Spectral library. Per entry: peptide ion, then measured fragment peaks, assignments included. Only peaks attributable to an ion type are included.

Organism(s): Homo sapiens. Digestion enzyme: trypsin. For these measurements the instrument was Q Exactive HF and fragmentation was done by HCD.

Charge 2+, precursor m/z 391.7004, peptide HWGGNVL
159.091 20 imm. W
231.171 4 y2
296.150 51 a2
301.128 7 internal-WGG
324.145 100 b2
363.155 12 b3-H2O
381.165 12 b3
415.171 16 internal-WGGN
438.187 31 b4
524.234 20 a5
534.220 8 b5-H2O
535.204 14 b5-NH3
552.231 93 b5
623.303 27 a6
634.271 6 b6-NH3
651.301 11 b6
Probability correct: 0.95